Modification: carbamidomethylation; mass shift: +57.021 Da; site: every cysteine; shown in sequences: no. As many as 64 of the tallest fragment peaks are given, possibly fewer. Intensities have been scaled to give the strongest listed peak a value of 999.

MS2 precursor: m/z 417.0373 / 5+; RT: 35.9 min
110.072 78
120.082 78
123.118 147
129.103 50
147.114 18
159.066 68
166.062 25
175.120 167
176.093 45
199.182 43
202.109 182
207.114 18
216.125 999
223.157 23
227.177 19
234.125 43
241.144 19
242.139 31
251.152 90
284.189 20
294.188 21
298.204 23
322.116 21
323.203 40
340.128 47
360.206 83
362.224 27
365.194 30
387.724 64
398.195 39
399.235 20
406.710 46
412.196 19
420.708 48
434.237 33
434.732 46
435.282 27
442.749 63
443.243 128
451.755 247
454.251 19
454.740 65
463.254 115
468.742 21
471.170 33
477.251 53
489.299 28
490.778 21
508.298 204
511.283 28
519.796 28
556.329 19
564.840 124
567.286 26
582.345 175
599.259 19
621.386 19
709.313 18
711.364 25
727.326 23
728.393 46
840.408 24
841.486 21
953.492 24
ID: DSHMKQLLLIQERWKR (99%)
Theoretical neutral mass: 2080.1364 Da
Precursor error: +6.6 ppm
Share of listed intensity explained: 34%
Bond coverage: 11 of 15
Protein: Nuclear receptor-binding factor 2 (NRBF2, Q96F24)
Position in protein: 62-77
Species: Homo sapiens
Observed mass: 2080.150 Da
Order taken from the database: D1-H3, K5-Q6, W14-K15
Ion assignments: 175.120 y1 | 489.299 y3 | 323.203 y4^2 | 387.724 y5^2 | 451.755 y6^2 | 508.298 y7^2 | 564.840 y8^2 | 621.386 y9^2 | 340.128 b3 | 471.170 b4 | 727.326 b6 | 840.408 b7 | 420.708 b7^2 | 953.492 b8 | 477.251 b8^2 | 442.749 y6-18^2 | 443.243 y6-17^2 | 556.329 y8-17^2 | 322.116 b3-18 | 709.313 b6-18 | 412.196 b7-17^2 | 468.742 b8-17^2 | 110.072 immonium H

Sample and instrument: Organism(s): Homo sapiens. Proteolysis: trypsin. Peptides were fragmented with HCD.